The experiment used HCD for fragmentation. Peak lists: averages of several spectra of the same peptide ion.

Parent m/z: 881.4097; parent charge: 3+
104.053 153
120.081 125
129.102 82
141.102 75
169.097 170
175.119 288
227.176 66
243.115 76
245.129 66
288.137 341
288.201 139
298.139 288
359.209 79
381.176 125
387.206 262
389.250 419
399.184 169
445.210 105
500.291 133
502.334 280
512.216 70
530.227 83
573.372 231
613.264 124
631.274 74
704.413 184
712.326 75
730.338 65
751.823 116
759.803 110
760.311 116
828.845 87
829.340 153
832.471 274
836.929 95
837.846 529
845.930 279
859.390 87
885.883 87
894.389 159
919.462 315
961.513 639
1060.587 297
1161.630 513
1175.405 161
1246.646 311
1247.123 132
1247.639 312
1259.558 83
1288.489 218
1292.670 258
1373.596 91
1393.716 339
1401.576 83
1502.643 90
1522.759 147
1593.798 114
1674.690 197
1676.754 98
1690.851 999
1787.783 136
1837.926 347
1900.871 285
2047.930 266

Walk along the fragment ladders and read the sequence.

The neutral mass of the precursor (m/z 881.4097, 3+) is 2641.207 Da.

y ions: C-terminus first, starting mass water plus a proton (19.018):
y1 175.119: +156.101 = R
y2 288.201: +113.082 = L/I
y3 389.250: +101.049 = T
y4 502.334: +113.084 = L/I
y5 573.372: +71.038 = A
y6 704.413: +131.041 = M
y7 832.471: +128.058 = Q
y8 961.513: +129.042 = E
y9 1060.587: +99.074 = V
y10 1161.630: +101.043 = T
y11 1292.670: +131.040 = M
y12 1393.716: +101.046 = T
y13 1522.759: +129.043 = E
y14 1593.798: +71.039 = A
y15 1690.851: +97.053 = P
y16 1837.926: +147.075 = F
Gap from the last y ion to MH+: 804.29 = an unread stretch

So far the sequence reads {804.29}FPAETMTVEQMALTLR, with masses in place of the unread parts. Each L may be isoleucine.

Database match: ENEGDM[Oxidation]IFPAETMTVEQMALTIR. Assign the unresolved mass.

ENEGDM[Oxidation]I weighs 804.296, for the gap of 804.29.
Its calculated mass is 2641.207 Da, and the precursor gives 2641.207.

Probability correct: 99%
Fragment assignments: 104.053 [Imm-M], 120.081 [Imm-F], 141.102 [int(PA-28)], 169.097 [int(PA)], 175.119 [y1], 245.129 [int(FP)], 288.201 [y2], 298.139 [int(PAE)], 389.250 [y3], 399.184 [int(PAET)], 445.210 [int(FPAE)], 502.334 [y4], 530.227 [int(PAETM)], 573.372 [y5], 631.274 [int(PAETMT)], 704.413 [y6], 832.471 [y7], 836.929 [y15-18^2+], 845.930 [y15^2+], 919.462 [y16^2+], 961.513 [y8], 1060.587 [y9], 1161.630 [y10], 1292.670 [y11], 1393.716 [y12], 1522.759 [y13], 1593.798 [y14], 1690.851 [y15], 1837.926 [y16]